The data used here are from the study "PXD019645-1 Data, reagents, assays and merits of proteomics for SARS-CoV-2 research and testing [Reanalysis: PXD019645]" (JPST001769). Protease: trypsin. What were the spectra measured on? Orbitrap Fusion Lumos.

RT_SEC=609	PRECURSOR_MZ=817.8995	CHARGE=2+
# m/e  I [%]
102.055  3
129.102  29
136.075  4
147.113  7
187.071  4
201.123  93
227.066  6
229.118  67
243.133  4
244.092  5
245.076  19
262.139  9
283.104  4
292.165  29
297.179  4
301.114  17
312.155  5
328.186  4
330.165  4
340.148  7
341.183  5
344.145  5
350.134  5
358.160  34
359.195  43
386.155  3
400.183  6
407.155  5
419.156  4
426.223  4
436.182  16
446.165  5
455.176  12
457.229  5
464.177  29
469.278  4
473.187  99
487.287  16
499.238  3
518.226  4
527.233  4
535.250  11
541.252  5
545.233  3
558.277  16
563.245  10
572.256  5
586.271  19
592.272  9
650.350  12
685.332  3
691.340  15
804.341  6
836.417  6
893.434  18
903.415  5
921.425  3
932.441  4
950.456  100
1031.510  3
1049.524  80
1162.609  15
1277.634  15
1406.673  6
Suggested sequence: DLEDIVGGGEYKPDK (99%)
Monoisotopic mass: 1633.7835 Da
Precursor error: +0.6 ppm
Intensity explained: 83%
Ion assignments:
m/z 147.113: y1
m/z 262.139: y2
m/z 359.195: y3
m/z 487.287: y4
m/z 650.350: y5
m/z 836.417: y7
m/z 893.434: y8
m/z 950.456: y9
m/z 1049.524: y10
m/z 1162.609: y11
m/z 1277.634: y12
m/z 1406.673: y13
m/z 229.118: b2
m/z 358.160: b3
m/z 473.187: b4
m/z 586.271: b5
m/z 129.102: y1-18
m/z 341.183: y3-18
m/z 469.278: y4-18
m/z 932.441: y9-18
m/z 1031.510: y10-18
m/z 340.148: b3-18
m/z 455.176: b4-18
m/z 201.123: a2
m/z 330.165: a3
m/z 558.277: a5
m/z 187.071: GE internal
m/z 227.066: ED-18 internal
m/z 243.133: LE internal
m/z 244.092: GGE internal
m/z 245.076: ED internal
m/z 292.165: YK internal
m/z 301.114: GGGE internal
m/z 328.186: DIV internal
m/z 350.134: GEY internal
m/z 407.155: GGEY internal
m/z 457.229: EDIV internal
m/z 102.055: E immonium
m/z 136.075: Y immonium